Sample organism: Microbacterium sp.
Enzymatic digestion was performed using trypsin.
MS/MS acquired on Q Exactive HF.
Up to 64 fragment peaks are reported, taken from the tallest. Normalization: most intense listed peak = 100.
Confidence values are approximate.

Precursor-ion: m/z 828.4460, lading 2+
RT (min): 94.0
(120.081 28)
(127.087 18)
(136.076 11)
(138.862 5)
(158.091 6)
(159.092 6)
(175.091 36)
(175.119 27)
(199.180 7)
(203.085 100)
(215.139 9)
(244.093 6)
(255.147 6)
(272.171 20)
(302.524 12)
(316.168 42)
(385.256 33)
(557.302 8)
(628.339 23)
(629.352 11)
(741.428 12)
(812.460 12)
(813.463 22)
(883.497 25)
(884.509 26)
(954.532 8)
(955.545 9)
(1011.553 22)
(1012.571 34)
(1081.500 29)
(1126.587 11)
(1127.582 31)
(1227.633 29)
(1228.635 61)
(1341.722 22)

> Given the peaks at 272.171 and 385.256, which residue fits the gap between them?
The interval measures 113.085 and matches leucine or isoleucine (L/I), residue mass 113.084.

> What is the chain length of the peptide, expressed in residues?
17 residues in total.

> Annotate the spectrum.
y1 at 175.12, y2 at 272.17, y3 at 385.26, y5 at 557.30, y6 at 628.34, y7 at 741.43, y8 at 812.46, y9 at 883.50, y10 at 954.53, y11 at 1011.55, y12 at 1126.59, y13 at 1227.63, b2 at 203.09, b3 at 316.17, y1-NH3 at 158.09, y2-NH3 at 255.15, a2 at 175.09, internal LT at 215.14, internal DGA at 244.09, y9 M+1 at 884.51

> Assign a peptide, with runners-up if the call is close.
AMLLTDGAAAIAGDLPR [99%]

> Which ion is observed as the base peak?
Peak m/z 203.085 -> b2: the first 2 residues (AM), charge 1+.

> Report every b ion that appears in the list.
b2 and b3.

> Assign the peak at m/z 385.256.
That peak, m/z 385.256, is y3: the last 3 residues (LPR), charge 1+.

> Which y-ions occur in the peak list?
y1, y2, y3, y5, y6, y7, y8, y9, y10, y11, y12 and y13.